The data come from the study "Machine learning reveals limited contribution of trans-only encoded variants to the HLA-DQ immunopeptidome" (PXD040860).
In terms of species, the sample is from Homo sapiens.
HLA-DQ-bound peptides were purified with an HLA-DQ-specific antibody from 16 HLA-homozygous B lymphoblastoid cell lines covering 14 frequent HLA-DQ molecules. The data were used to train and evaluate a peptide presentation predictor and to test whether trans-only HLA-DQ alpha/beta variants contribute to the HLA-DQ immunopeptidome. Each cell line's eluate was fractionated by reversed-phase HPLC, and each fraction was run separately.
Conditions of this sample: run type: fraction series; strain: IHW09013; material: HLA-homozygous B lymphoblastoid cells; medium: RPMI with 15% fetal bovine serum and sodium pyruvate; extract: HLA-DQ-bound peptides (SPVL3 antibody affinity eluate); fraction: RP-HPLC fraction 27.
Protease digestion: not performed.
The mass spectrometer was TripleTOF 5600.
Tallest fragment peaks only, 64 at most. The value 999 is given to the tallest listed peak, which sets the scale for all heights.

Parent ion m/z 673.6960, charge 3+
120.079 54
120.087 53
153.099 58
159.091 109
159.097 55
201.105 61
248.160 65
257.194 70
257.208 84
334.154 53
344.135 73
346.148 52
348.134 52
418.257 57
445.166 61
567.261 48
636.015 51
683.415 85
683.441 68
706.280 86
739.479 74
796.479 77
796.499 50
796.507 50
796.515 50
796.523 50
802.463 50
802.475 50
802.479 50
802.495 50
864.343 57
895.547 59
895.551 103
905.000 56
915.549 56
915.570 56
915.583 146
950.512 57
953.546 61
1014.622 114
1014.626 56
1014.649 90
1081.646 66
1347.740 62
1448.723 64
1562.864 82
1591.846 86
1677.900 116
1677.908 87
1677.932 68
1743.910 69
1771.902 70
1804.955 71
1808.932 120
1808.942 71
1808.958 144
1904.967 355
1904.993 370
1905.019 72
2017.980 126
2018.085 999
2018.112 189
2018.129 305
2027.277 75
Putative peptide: LPMDTNFWVLLRDGIKT
Est. probability: 99%
Lower-ranked matches: none in contention
Modifications: none; Chemical formula: C93H147N23O25S; Theoretical neutral mass: 2018.0659 Da; From protein: Toll-like receptor 10 (TLR10, Q9BXR5); Taxon: Homo sapiens; Measured neutral mass: 2018.066 Da
Identified fragments:
248.160	y2
418.257	y4
802.479	y7
915.570	y8
1014.626	y9
1562.864	y13
1677.900	y14
1808.932	y15
1771.902	b15
950.512	b16^2+
1743.910	a15
120.079	immonium F
159.091	immonium W